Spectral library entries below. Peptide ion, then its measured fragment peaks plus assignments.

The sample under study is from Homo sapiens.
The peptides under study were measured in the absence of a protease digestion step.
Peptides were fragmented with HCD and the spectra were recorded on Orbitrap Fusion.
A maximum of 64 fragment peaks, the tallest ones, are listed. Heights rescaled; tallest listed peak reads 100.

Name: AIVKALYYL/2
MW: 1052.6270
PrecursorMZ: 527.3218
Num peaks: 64
84.044 5
84.081 49 imm(K-NH3)
86.096 85 imm(L/I)
91.054 6
101.071 3
110.071 9
115.087 3
119.049 4
120.081 10
129.102 45
132.102 36 y(1)
136.076 100 imm(Y)
141.102 4
155.118 3
157.134 30 a(2)
169.097 5
173.129 4
173.480 5
185.129 22 b(2)
185.165 24 internal-IV-CO
191.118 3
199.181 3
200.139 7 internal-KA
213.160 20 internal-IV
226.155 4
228.134 4
228.171 3 internal-VK
247.144 5
269.161 12
284.197 8 b(3)
295.166 21 y(2)
299.139 4 internal-YY-CO
327.134 4 internal-YY
333.156 3
341.219 3
348.192 5 internal-ALY
379.209 3
397.220 3
458.230 5 y(3)
461.774 3 b(8)(2+)
462.277 5
471.264 3
476.287 8 internal-KALY
483.329 5 b(5)
516.893 3
522.472 3
536.456 3
544.365 3
575.354 6
596.413 11 b(6)
624.346 6
639.350 4
697.399 3
711.355 3
738.416 4
759.476 35 b(7)
770.445 4 y(6)
771.418 9
773.431 4
810.481 5
842.451 34
869.512 20 y(7)
922.539 26 b(8)
955.534 3
Certainty: confident